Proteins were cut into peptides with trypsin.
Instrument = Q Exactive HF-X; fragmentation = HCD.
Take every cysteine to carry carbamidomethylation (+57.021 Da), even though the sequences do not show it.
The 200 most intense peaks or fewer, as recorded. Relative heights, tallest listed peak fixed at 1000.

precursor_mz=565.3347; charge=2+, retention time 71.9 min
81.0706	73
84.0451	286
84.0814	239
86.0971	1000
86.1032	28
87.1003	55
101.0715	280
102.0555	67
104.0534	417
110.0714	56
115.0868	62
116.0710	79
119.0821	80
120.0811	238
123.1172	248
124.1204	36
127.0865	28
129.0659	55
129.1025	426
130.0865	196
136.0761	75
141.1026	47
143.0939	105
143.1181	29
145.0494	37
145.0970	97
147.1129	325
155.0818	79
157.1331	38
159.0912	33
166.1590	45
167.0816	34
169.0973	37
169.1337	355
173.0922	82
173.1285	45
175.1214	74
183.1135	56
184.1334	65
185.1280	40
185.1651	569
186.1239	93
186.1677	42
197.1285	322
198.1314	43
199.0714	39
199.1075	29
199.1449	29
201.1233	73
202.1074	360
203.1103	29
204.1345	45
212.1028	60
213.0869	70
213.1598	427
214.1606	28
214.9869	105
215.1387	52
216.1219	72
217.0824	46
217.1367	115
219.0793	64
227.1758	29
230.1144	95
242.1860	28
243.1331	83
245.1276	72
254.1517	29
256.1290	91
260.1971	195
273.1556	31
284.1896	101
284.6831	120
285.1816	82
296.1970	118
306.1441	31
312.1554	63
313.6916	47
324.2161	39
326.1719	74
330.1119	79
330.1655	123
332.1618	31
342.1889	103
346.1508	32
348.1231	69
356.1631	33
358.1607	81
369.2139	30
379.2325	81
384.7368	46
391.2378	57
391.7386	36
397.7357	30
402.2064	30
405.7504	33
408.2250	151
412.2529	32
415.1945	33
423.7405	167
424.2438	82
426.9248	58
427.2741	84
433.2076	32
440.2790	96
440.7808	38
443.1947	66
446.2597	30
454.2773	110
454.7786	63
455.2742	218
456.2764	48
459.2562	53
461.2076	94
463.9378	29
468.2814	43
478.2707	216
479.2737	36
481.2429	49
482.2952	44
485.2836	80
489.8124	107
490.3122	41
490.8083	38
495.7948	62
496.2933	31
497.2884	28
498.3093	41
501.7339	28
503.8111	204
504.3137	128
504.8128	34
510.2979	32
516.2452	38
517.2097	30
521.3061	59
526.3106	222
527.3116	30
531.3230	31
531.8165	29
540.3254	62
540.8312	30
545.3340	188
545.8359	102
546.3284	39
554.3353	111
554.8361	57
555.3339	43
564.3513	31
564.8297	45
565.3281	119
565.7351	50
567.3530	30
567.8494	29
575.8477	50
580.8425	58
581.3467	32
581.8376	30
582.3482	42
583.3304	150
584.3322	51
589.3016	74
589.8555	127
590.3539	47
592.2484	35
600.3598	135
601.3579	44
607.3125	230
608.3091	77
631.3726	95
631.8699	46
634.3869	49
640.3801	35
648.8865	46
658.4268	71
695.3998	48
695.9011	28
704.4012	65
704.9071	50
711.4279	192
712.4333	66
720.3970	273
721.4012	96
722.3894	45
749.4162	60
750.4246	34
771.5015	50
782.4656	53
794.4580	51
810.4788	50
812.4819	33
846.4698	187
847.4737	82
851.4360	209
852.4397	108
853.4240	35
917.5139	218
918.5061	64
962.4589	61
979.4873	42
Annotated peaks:
mz,ion
147.1129,y1
204.1345,y2
408.2250,y4
521.3061,y5
634.3869,y6
749.4162,y7
846.4698,y8
423.7405,y8²⁺
917.5139,y9
459.2562,y9²⁺
213.1598,b2
129.1025,y1-H2O
130.0865,y1-NH3
186.1239,y2-H2O
478.2707,b5-H2O
185.1651,a2
326.1719,internal-PDL
84.0814,imm K-NH3
86.0971,imm L/I
120.0811,imm F
87.1003,imm L/I M+1
186.1677,a2 M+1
214.1606,b2 M+1
424.2438,y8²⁺ M+1
479.2737,b5-H2O M+1
750.4246,y7 M+1
847.4737,y8 M+1
Best hit: VLAPDLIGFGK (99%)
Modified residues: none; Precursor error: +0.5 ppm; Matched intensity: 28%; Precursor neutral mass: 1128.655 Da; Residues the ladder does not order: V1-L2, G8-F9
Probably co-isolated: RANIAGKPVVTATQMLESMIK (4+), giving y2 260.1971, b3 342.1889, y3 391.2378, b4 455.2742, b5 526.3106, b6 583.3304, y5 607.3125, b7 711.4279, y6 720.3970, y7 851.4360, y8 979.4873